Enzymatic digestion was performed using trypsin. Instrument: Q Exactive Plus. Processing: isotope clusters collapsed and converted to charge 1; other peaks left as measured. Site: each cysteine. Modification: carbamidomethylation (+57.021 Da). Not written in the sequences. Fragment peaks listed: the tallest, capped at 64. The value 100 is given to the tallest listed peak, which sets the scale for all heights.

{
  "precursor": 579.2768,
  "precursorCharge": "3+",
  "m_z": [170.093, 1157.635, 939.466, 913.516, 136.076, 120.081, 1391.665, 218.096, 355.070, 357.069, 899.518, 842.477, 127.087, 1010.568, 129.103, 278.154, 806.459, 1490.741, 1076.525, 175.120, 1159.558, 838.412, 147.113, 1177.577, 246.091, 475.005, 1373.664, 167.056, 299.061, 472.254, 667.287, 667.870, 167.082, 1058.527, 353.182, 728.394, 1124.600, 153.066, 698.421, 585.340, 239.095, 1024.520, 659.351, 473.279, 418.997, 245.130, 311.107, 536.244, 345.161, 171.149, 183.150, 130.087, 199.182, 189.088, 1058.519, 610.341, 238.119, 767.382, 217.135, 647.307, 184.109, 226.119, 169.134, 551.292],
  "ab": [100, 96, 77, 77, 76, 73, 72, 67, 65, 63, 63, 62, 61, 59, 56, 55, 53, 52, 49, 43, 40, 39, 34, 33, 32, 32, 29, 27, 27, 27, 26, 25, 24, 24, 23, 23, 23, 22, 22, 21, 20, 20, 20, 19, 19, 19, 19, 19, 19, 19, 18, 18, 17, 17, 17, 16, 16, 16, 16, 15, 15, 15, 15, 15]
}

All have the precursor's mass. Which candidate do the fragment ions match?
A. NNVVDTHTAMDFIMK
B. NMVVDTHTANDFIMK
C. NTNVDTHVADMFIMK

B

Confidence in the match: 0.99
Annotation: [(939.466, "y8"), (120.081, "F immonium"), (1391.665, "y12"), (218.096, "a2"), (129.103, "y1-H2O"), (278.154, "y2"), (1490.741, "y13"), (1076.525, "y9"), (1159.558, "y10-H2O"), (838.412, "y7"), (147.113, "y1"), (1177.577, "y10"), (246.091, "b2"), (1373.664, "y12-H2O"), (345.161, "b3"), (130.087, "y1-NH3"), (1058.519, "y9-H2O"), (767.382, "y6")]